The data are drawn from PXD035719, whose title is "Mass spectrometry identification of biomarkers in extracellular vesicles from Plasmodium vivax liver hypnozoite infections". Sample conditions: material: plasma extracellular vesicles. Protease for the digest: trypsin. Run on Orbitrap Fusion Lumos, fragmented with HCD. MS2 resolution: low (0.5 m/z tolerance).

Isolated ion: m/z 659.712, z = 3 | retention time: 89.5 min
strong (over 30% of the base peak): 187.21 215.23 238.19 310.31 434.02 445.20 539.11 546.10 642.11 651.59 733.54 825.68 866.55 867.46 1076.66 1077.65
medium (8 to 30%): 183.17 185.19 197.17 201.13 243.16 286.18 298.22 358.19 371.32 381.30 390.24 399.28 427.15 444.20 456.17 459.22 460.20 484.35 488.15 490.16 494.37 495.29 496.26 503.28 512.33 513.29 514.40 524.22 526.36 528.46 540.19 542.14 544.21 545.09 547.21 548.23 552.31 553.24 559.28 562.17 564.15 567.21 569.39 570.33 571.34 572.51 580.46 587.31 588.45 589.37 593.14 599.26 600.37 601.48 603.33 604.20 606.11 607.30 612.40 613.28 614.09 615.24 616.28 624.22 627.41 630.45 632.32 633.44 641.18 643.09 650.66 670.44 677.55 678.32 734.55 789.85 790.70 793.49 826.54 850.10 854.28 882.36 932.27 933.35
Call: ITIALLEM(ox)PLPVTHSAVR [99%]
Modifications: oxidation on M8
Molecular formula: C89H153N23O25S
Matched intensity: 29%
Measured neutral mass: 1976.114 Da
Residues whose order the peaks leave open: I1-T2, L6-E7, P9-L10, P11-V12, H14-R18
Matched peaks:
- 569.39: y5
- 670.44: y6
- 866.55: y8
- 434.02: y8++
- 1076.66: y10
- 539.11: y10++
- 612.40: y11++
- 733.54: y13++
- 825.68: y15++
- 882.36: y16++
- 215.23: b2
- 399.28: b4
- 512.33: b5
- 197.17: b2-H2O
- 310.31: b3-H2O
- 381.30: b4-H2O
- 494.37: b5-H2O
- 187.21: a2
- 867.46: y8 M+1
- 1077.65: y10 M+1